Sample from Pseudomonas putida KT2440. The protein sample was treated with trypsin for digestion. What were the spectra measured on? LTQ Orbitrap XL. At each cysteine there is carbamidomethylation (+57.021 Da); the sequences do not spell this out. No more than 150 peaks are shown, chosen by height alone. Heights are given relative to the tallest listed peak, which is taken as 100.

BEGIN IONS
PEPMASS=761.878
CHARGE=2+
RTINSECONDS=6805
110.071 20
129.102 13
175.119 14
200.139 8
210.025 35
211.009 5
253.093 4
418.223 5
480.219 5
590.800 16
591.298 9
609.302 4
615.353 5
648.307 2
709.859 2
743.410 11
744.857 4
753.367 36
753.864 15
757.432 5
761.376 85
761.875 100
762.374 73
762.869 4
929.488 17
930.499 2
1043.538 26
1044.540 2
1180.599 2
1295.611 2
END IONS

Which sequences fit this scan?
1. NLDHNWQQALQR (prob. 0.99)

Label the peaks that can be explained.
110.071 (imm. H), 175.119 (y(1)), 200.139 (a(2)), 253.093 (int DH), 480.219 (b(4)), 590.800 (y(9)^2), 591.298 (y(9)^2 isotope), 615.353 (y(5)), 648.307 (y(10)^2), 743.410 (y(6)), 753.367 (precursor-NH3^2), 753.864 (precursor-NH3^2 isotope), 761.875 (precursor^2), 762.374 (precursor^2 isotope), 762.869 (precursor^2 2nd isotope), 929.488 (y(7)), 930.499 (y(7) isotope), 1043.538 (y(8)), 1044.540 (y(8) isotope), 1180.599 (y(9)), 1295.611 (y(10))

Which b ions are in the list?
b4.

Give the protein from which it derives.
Peptidase (ydcP, Q88H64), residues 401 to 412.

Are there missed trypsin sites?
Count: 0.